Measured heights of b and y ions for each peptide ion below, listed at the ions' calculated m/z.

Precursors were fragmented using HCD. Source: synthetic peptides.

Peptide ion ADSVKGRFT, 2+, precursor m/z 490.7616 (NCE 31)
120.066 4 y1
187.071 22 b2
267.134 2 y2
274.103 31 b3
304.679 17 y5++
354.214 9 y6++
357.698 7 b7++
373.172 1 b4
397.730 43 y7++
423.235 2 y3
431.233 6 b8++
455.243 29 y8++
480.257 65 y4
608.352 100 y5
707.420 19 y6
714.389 2 b7
794.452 25 y7
909.479 5 y8

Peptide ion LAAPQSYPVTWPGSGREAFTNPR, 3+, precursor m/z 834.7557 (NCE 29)
185.128 11 b2
256.166 4 b3
644.823 11 y12++
705.368 2 y6
731.372 3 b7
737.863 4 y13++
788.387 6 y14++
828.425 1 b8
834.928 18 b16++
837.921 5 y15++
886.447 100 y16++
967.979 19 y17++
1011.495 45 y18++
1075.524 8 y19++
1116.048 2 b21++
1124.051 21 y20++
1159.569 3 y21++
1195.088 2 y22++

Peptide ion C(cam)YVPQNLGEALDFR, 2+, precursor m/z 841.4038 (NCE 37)
175.119 10 y1
322.187 100 y2
324.101 55 b2
423.170 21 b3
437.214 5 y3
550.298 3 y4
621.336 12 y5
630.323 3 y11++
750.378 3 y6
807.400 22 y7
920.484 9 y8
1034.526 16 y9
1162.585 6 y10
1259.638 62 y11
1358.706 3 y12

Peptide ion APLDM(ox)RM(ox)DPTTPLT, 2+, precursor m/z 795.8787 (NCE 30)
169.097 11 b2
233.150 7 y2
282.181 5 b3
330.202 100 y3
397.208 6 b4
431.250 19 y4
481.707 11 b8++
580.757 7 b10++
629.350 7 y6
631.281 14 b11++
736.350 10 b13++
760.360 5 y13++
962.407 28 b8
1160.507 7 b10
1261.555 43 b11

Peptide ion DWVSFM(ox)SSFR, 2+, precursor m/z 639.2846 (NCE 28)
175.119 3 y1
302.114 100 b2
322.187 2 y2
395.681 4 y6++
401.182 13 b3
409.219 3 y3
439.197 2 y7++
488.214 4 b4
488.731 10 y8++
496.251 9 y4
643.287 12 y5
790.355 18 y6
877.387 92 y7
976.456 45 y8

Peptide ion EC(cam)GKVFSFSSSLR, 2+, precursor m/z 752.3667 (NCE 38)
175.119 62 y1
288.203 11 y2
290.081 11 b2
462.267 8 y4
549.299 14 y5
574.265 11 b5
696.367 19 y6
783.400 50 y7
930.468 100 y8
1029.536 73 y9
1214.653 20 y11

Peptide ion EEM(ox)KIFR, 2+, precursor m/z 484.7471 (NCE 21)
175.119 20 y1
259.092 17 b2
322.187 50 y2
355.705 100 y5++
406.128 13 b3
420.226 36 y6++
435.271 31 y3
563.366 36 y4
647.307 9 b5
710.402 27 y5
794.375 9 b6

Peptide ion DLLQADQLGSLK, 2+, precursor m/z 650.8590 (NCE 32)
147.113 8 y1
229.118 98 b2
260.197 6 y2
342.202 17 b3
347.229 9 y3
404.250 29 y4
470.261 4 b4
480.261 4 y9++
517.334 15 y5
536.803 5 y10++
541.298 4 b5
645.393 17 y6
760.420 37 y7
831.457 100 y8
959.516 54 y9
1072.600 21 y10

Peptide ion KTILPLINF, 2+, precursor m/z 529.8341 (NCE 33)
166.086 43 y1
230.150 4 b2
277.189 6 b5++
280.129 46 y2
343.234 8 b3
393.213 4 y3
456.318 46 b4
553.371 19 b5
603.350 21 y5
666.455 100 b6
716.434 4 y6
779.539 47 b7
893.582 13 b8

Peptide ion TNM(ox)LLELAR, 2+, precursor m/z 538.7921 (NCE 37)
175.119 28 y1
216.098 36 b2
246.156 14 y2
359.240 34 y3
363.133 22 b3
476.217 1 b4
488.283 71 y4
589.301 1 b5
601.367 100 y5
714.451 71 y6
861.486 11 y7

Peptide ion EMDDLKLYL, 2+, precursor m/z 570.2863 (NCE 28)
132.102 100 y1
261.090 15 b2
295.165 52 y2
536.344 52 y4
604.228 10 b5
649.428 29 y5
764.455 24 y6
845.407 24 b7
879.482 76 y7
1008.471 23 b8